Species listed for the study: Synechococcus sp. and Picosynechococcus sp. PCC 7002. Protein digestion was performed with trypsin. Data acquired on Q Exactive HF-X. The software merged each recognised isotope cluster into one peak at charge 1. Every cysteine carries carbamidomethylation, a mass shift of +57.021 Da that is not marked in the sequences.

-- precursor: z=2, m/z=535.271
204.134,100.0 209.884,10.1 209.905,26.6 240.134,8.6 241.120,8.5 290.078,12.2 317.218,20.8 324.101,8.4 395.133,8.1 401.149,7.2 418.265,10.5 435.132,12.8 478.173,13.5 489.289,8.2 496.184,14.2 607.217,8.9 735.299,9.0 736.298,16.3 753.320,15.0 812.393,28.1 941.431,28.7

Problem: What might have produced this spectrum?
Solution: KECYATIGK - confident

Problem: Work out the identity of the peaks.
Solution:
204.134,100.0 [y2] 209.884,10.1 [n/a] 209.905,26.6 [n/a] 240.134,8.6 [b2-H2O] 241.120,8.5 [b2-NH3] 290.078,12.2 [int EC] 317.218,20.8 [y3] 324.101,8.4 [int CY] 395.133,8.1 [n/a] 401.149,7.2 [b3-NH3] 418.265,10.5 [y4] 435.132,12.8 [n/a] 478.173,13.5 [n/a] 489.289,8.2 [n/a] 496.184,14.2 [int CYAT] 607.217,8.9 [n/a] 735.299,9.0 [n/a] 736.298,16.3 [b6-NH3] 753.320,15.0 [b6] 812.393,28.1 [y7] 941.431,28.7 [y8]

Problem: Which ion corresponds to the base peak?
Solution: m/z 204.134 is identified as y2, representing the last 2 residues (GK), charge 1+.

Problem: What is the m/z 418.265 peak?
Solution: That's y4 at m/z 418.265, in other words the last 4 residues (TIGK), charge 1+.

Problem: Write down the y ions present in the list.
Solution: y2, y3, y4, y7 and y8.

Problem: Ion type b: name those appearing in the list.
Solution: b6.